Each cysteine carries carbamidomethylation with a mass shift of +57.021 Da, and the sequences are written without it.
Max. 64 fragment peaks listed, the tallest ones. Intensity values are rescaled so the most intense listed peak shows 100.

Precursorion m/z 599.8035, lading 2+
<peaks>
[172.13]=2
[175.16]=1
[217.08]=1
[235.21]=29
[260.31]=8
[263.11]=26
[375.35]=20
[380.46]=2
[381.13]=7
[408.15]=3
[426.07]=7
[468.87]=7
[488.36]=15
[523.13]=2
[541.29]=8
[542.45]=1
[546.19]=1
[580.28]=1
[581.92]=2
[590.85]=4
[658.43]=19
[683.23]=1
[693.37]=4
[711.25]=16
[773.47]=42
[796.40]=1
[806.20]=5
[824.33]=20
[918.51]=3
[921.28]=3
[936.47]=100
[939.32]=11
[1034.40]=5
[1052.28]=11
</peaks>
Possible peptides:
- DFYDGLLDIK (high, 99%)
Chemical formula: C56H83N11O18
Error: +0.6 ppm
Intensity explained: 95%
Bond coverage: 7 of 9
Neutral mass: 1197.592 Da
Fragment ions:
- 235.21: a2
- 260.31: y2
- 263.11: b2
- 375.35: y3
- 408.15: b3-H2O
- 426.07: b3
- 468.87: y8^2+
- 488.36: y4
- 541.29: b4
- 542.45: b4 isotope
- 580.28: b5-H2O
- 590.85: precursor-H2O^2+
- 658.43: y6
- 693.37: b6-H2O
- 711.25: b6
- 773.47: y7
- 806.20: b7-H2O
- 824.33: b7
- 918.51: y8-H2O
- 921.28: b8-H2O
- 936.47: y8
- 939.32: b8
- 1034.40: b9-H2O
- 1052.28: b9

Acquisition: Derived from Verticillium longisporum. Sample details: strain: Vl43; material: culture supernatant (exoproteome); medium: simulated xylem medium; time: 4 days in test medium after 4 days pre-culture. Protease used: trypsin. MS/MS on LTQ Orbitrap Velos, fragmentation by CID. The fragment scans are low resolution (about ±0.5 m/z).